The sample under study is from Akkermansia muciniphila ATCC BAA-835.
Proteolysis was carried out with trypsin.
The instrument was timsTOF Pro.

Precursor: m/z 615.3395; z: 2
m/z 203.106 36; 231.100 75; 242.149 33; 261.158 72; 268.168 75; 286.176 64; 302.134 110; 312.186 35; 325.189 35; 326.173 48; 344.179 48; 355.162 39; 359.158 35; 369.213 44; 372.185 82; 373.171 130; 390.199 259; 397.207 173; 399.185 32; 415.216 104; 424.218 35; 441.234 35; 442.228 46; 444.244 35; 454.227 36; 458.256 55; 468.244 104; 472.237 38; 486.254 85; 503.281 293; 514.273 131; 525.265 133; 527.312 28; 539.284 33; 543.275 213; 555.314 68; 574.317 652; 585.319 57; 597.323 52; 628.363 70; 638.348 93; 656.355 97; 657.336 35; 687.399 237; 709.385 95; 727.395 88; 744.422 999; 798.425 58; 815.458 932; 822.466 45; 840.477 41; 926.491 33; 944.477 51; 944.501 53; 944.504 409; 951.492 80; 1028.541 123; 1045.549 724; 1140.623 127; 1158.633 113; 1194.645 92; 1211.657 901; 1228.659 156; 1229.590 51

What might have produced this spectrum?
ALTEAGIAIENK, probability 0.99

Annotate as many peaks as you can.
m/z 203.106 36 ?; 231.100 75 ?; 242.149 33 int AGI; 261.158 72 y2; 268.168 75 b3-H2O; 286.176 64 b3; 302.134 110 int TEA; 312.186 35 ?; 325.189 35 ?; 326.173 48 ?; 344.179 48 int LTE; 355.162 39 ?; 359.158 35 ?; 369.213 44 ?; 372.185 82 y3-H2O; 373.171 130 y3-NH3; 390.199 259 y3; 397.207 173 b4-H2O; 399.185 32 ?; 415.216 104 b4; 424.218 35 ?; 441.234 35 ?; 442.228 46 ?; 444.244 35 ?; 454.227 36 ?; 458.256 55 a5; 468.244 104 b5-H2O; 472.237 38 ?; 486.254 85 b5; 503.281 293 y4; 514.273 131 y10-H2O 2+; 525.265 133 b6-H2O; 527.312 28 ?; 539.284 33 ?; 543.275 213 b6; 555.314 68 ?; 574.317 652 y5; 585.319 57 ?; 597.323 52 ?; 628.363 70 a7; 638.348 93 b7-H2O; 656.355 97 b7; 657.336 35 ?; 687.399 237 y6; 709.385 95 b8-H2O; 727.395 88 b8; 744.422 999 y7; 798.425 58 y8-NH3; 815.458 932 y8; 822.466 45 b9-H2O; 840.477 41 b9; 926.491 33 y9-H2O; 944.477 51 ?; 944.501 53 ?; 944.504 409 y9; 951.492 80 ?; 1028.541 123 ?; 1045.549 724 y10; 1140.623 127 y11-H2O; 1158.633 113 y11; 1194.645 92 ?; 1211.657 901 ?; 1228.659 156 ?; 1229.590 51 ?